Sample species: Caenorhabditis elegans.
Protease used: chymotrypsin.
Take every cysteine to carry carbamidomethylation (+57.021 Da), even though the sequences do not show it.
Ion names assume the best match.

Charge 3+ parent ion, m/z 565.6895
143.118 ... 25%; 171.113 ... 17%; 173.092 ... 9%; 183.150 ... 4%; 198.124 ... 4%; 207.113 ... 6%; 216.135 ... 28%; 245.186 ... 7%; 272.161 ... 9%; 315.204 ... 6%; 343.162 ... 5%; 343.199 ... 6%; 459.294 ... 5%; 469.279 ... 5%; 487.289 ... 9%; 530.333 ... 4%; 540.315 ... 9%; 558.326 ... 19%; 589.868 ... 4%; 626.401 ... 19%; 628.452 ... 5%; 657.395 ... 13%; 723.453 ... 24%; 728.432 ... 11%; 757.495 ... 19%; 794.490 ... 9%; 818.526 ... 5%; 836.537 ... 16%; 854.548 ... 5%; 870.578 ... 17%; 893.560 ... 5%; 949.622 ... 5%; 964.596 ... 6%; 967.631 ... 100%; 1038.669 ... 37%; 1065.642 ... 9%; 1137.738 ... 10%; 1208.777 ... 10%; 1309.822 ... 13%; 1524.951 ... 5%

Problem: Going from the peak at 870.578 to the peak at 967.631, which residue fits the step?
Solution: For a gap of 97.053, the match is proline (P), with residue mass 97.053.

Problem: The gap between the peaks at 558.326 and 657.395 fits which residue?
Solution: The distance between the peaks is 99.069, which fits the residue mass of valine (V), 99.068.

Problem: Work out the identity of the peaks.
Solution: 143.118 is a2, 171.113 is b2, 173.092 is internal TA, 198.124 is internal SK-H2O, 216.135 is internal SK, 245.186 is y2, 272.161 is internal TAV, 315.204 is internal VSK, 343.199 is internal TAVA, 459.294 is a5, 469.279 is b5-H2O, 487.289 is b5, 530.333 is a6, 540.315 is b6-H2O, 558.326 is b6, 628.452 is y5, 657.395 is b7, 723.453 is internal PIERVK, 728.432 is b8, 757.495 is y6, 870.578 is y7, 949.622 is y8-H2O, 967.631 is y8, 1038.669 is y9, 1137.738 is y10, 1208.777 is y11, 1309.822 is y12, 1524.951 is y14

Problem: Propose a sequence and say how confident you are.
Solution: AVSKTAVAPIERVKLL
Posterior probability: 99%

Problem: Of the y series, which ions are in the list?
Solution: y2, y5, y6, y7, y8, y9, y10, y11, y12 and y14.

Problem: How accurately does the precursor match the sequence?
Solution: Error in ppm: +0.7 (calculated m/z 565.6891).

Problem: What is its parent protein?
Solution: ADP/ATP translocase (ant-1.4, G5EFU2), residues 37 to 52 (not unique: other genes encoding it, 3).

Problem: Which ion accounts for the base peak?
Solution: The peak at m/z 967.631 is assigned to y8, which represents the last 8 residues (PIERVKLL), charge 1+.